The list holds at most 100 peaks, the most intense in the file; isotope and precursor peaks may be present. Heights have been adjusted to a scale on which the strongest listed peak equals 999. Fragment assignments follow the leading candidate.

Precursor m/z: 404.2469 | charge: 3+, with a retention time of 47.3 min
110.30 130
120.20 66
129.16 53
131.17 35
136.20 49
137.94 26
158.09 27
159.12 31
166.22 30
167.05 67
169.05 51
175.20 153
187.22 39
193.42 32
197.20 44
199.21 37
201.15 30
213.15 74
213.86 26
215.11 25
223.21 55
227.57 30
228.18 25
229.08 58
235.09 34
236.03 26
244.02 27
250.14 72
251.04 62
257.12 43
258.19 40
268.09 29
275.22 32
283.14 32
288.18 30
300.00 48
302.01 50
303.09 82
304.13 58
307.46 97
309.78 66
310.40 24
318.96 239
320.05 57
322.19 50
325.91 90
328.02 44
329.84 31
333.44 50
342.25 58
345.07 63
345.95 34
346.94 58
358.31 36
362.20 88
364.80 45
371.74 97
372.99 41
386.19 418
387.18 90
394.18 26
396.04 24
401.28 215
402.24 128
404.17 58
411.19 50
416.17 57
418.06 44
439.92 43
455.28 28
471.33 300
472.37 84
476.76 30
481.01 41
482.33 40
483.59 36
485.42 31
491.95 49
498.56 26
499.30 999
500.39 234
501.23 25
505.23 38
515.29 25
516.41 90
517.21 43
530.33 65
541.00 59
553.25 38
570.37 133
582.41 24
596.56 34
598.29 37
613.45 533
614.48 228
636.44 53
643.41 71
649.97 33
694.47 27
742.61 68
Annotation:
y(1)+	175.20
y(3)+	401.28
y(4)+	516.41
y(5)+	613.45
y(5)++	307.46
b(3)+	386.19
b(4)+	499.30
a(1)+	129.16
a(4)+	471.33
b(3)+ isotope	387.18
b(4)+ isotope	500.39
y(5)+ isotope	614.48
Proposed peptide: RTQIVPDLIR (high)
Modified residues: none | Calculated monoisotopic mass: 1209.7194 Da | Matched intensity: 44% | Cleavages seen: 6 of 9 | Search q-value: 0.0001 | Protein match: MxaR protein, predicted ATPase (mxaR, A0A2N9AKL9) | Species: Methylorubrum extorquens | Precursor neutral mass: 1209.719 Da | Order not shown by the fragments: R1-Q3

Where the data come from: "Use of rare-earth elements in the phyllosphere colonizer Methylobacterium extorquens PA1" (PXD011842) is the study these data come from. Sample origin: Methylorubrum extorquens PA1. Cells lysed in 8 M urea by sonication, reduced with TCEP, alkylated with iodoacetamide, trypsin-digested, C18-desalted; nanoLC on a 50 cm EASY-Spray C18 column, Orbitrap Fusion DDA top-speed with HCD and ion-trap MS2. Experimental condition: strain: PA1; material: bacterial cells; setting: in planta (Arabidopsis thaliana phyllosphere). Digest: trypsin. Fragment spectra were generated by HCD and measured on Orbitrap Fusion. MS2 resolution: low (0.5 m/z tolerance).